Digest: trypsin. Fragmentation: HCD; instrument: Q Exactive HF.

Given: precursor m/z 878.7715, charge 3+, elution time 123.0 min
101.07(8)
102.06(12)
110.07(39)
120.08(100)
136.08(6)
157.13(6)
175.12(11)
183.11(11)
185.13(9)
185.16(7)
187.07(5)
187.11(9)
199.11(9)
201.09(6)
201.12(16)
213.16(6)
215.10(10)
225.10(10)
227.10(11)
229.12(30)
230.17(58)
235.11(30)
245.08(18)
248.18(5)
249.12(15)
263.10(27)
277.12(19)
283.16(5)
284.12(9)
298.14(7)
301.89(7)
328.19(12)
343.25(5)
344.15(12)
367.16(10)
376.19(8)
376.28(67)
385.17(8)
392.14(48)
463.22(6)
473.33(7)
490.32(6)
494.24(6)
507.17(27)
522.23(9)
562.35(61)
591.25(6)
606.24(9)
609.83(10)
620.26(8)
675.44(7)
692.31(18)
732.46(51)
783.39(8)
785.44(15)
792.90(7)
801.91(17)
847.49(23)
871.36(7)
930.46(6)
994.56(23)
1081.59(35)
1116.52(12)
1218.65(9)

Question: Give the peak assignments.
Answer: 102.06 -> immonium E, 110.07 -> immonium H, 120.08 -> immonium F, 157.13 -> internal-IA-CO, 185.13 -> internal-IA, 185.16 -> internal-VI-CO, 187.07 -> internal-EG, 187.11 -> internal-DV-CO, 199.11 -> internal-EP-CO, 201.09 -> internal-AE, 201.12 -> a2, 213.16 -> internal-VI, 215.10 -> internal-DV, 225.10 -> internal-HS, 227.10 -> internal-EP, 229.12 -> b2, 230.17 -> whole tag, 235.11 -> internal-SF, 245.08 -> internal-ED, 249.12 -> internal-FE-CO, 263.10 -> internal-DF, 277.12 -> internal-FE, 284.12 -> internal-PEG, 298.14 -> internal-AEP, 328.19 -> internal-DVI, 344.15 -> internal-EDV, 376.19 -> b3, 376.28 -> y1, 385.17 -> internal-PEGT, 392.14 -> internal-DFE, 507.17 -> internal-DFED, 522.23 -> internal-PEGTH, 562.35 -> y2, 609.83 -> y8²⁺, 620.26 -> b5, 675.44 -> y3, 732.46 -> y4, 792.90 -> y12-H2O²⁺, 801.91 -> y12²⁺, 847.49 -> y5, 994.56 -> y6, 1081.59 -> y7, 1218.65 -> y8

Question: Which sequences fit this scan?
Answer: IDFEDVIAEPEGTHSFDGIWK[TMT6plex] - almost certain, 99%

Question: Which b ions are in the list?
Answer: b2, b3 and b5.